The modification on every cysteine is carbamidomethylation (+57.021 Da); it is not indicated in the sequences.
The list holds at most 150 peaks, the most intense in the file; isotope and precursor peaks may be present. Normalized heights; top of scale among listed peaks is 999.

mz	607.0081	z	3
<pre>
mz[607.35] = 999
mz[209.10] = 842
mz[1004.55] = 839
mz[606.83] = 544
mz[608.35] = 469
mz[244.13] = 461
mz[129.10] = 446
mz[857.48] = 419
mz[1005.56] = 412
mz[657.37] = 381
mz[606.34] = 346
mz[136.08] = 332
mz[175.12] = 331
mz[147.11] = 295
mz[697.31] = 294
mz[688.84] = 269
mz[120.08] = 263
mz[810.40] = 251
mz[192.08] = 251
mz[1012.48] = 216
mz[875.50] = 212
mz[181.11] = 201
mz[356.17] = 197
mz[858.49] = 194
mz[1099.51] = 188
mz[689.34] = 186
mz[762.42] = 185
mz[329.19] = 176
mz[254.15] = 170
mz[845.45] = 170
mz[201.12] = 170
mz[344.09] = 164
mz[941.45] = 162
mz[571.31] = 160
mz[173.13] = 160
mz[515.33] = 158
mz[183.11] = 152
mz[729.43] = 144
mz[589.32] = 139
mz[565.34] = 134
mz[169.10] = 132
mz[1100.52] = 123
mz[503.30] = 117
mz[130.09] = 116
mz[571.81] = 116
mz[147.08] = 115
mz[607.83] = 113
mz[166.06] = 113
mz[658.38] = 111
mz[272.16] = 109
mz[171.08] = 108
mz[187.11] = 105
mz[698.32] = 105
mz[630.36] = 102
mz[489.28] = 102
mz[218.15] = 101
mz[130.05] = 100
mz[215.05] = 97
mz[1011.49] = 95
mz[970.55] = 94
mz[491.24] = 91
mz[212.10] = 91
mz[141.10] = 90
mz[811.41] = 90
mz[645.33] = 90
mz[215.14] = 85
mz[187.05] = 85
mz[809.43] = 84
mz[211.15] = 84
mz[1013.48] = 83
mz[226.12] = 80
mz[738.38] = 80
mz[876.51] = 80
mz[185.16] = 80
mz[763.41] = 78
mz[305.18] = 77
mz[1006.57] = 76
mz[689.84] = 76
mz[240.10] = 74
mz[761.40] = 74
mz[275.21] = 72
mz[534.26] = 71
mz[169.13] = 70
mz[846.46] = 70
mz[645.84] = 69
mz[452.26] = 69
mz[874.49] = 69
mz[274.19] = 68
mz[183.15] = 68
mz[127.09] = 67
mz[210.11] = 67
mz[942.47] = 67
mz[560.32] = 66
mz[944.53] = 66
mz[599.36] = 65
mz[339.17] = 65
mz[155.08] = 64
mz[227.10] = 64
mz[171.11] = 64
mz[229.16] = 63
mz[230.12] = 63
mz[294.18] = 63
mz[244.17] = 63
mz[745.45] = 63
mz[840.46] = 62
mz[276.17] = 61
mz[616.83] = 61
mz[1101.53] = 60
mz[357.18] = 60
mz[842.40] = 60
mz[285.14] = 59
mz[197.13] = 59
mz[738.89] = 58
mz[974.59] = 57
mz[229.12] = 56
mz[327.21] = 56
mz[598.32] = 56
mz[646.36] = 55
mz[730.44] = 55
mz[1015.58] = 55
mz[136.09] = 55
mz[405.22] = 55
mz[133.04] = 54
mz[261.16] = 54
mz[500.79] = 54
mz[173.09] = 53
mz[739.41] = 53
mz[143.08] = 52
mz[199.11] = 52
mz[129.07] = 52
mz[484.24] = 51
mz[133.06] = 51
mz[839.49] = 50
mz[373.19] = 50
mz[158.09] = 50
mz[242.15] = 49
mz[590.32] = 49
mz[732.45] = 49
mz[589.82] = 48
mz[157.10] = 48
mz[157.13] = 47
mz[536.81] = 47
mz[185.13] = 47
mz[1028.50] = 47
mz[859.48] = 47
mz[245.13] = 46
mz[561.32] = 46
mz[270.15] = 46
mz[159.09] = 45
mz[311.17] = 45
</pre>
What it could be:
1) KTIAGGAYIVSTPAAAATR [99%]
Error: +1.4 ppm
Share of listed intensity explained: 17%
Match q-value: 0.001
Order taken from the database: K1-I3, A4-G6, S11-T12
Peak labels:
175.12  y1
276.17  y2
489.28  y5
560.32  y6
657.37  y7
329.19  y7^2+
845.45  y9
944.53  y10
646.36  y13^2+
738.89  y16^2+
599.36  b7
762.42  b8
875.50  b9
974.59  b10
630.36  b13^2+
158.09  y1-NH3
373.19  b8-NH3^2+
857.48  b9-H2O
136.08  imm Y
561.32  y6 isotope
658.38  y7 isotope
763.41  b8 isotope
846.46  y9 isotope
858.49  b9-H2O isotope
859.48  b9-H2O 2nd isotope
Probably co-isolated: ISAMIYEETR, 2+, precursor 606.80. Ions: b2 201.12, b3 272.16, y3 405.22, y6 810.40, y7 941.45, y8 1012.48

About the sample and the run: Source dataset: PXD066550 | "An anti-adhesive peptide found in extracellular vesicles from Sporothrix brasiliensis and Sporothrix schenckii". The sample originates from Sporothrix sp. The proteins had been digested by trypsin. Fragmentation: HCD; instrument: Orbitrap Exploris 480.